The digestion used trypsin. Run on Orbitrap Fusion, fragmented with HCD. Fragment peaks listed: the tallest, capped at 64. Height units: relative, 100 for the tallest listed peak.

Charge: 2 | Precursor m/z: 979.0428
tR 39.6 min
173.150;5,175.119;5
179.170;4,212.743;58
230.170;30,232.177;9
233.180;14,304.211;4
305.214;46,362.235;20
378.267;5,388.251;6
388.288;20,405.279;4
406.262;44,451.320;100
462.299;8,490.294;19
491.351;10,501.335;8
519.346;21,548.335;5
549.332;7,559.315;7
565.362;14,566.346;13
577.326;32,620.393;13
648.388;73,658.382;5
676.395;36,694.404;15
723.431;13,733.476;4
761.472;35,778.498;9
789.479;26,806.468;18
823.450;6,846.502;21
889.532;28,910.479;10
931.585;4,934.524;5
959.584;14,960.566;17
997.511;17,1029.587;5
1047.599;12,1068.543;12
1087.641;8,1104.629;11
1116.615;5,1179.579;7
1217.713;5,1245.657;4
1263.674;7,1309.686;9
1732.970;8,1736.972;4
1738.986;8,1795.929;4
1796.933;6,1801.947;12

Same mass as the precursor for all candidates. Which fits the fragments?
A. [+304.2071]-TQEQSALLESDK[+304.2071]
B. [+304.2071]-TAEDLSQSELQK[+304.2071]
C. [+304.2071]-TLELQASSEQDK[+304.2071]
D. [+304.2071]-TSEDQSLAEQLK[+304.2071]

[+304.2071]-TLELQASSEQDK[+304.2071] (C).

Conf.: 0.99
Peak annotations: y1 at 451.320; b3 at 648.388; tag ion at 305.214; b1 at 406.262; y3-H2O at 676.395; b4 at 761.472; b5 at 889.532; b2 at 519.346; b6 at 960.566; y6 at 997.511; y3 at 694.404; a3 at 620.393; y2 at 566.346; b7 at 1047.599; y7 at 1068.543; a2 at 491.351; y5 at 910.479; y9 at 1309.686; b2-H2O at 501.335; b9 at 1263.674; y8-NH3 at 1179.579; y4 at 823.450; b8-H2O at 1116.615; y2-H2O at 548.335; b7-H2O at 1029.587; a1 at 378.267; b9-H2O at 1245.657; a4 at 733.476